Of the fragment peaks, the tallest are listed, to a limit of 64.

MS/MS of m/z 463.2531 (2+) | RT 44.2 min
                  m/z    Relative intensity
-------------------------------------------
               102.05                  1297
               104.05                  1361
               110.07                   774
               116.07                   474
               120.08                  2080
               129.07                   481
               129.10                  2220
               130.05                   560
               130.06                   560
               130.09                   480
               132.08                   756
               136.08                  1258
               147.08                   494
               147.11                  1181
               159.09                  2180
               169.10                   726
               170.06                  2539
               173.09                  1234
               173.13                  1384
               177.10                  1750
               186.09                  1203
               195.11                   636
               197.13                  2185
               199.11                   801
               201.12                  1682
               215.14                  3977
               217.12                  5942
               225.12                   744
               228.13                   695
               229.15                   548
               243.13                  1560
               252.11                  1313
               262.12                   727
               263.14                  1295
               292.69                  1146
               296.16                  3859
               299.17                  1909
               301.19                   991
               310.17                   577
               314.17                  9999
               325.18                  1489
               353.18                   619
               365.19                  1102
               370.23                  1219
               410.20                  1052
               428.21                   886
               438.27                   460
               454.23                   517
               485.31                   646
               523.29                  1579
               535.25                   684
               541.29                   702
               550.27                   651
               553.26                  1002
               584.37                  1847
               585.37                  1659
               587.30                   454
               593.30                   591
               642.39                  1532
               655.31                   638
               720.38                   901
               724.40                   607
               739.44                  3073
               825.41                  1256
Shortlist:
* EIANLAPPT (prob. 0.99)
Mods: none | Chemical formula: C41H68N10O14 | Bonds covered: 5 of 8 | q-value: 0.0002 | Protein match: Actin, cytoplasmic-like (LOC116301916, A0A6P8IJM9) | Protein positions: 317-325 | Residues the ladder does not order: E1-I2, A6-P7, P8-T9
Fragment ions: a1 at 102.05 | y2-H2O at 199.11 | a2 at 215.14 | y2 at 217.12 | b2-H2O at 225.12 | b2 at 243.13 | b3-H2O at 296.16 | int(IAN) at 299.17 | b3 at 314.17 | b4-H2O at 410.20 | b4 at 428.21 | b5-H2O at 523.29 | b5 at 541.29

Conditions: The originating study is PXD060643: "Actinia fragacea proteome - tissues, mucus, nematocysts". The sample was sourced from Actinia fragacea. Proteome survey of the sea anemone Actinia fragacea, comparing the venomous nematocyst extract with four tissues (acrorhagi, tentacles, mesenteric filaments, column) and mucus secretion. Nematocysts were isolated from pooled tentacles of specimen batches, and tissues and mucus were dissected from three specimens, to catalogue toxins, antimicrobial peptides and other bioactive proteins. Digestion was done with trypsin. The instrument used was Q Exactive HF.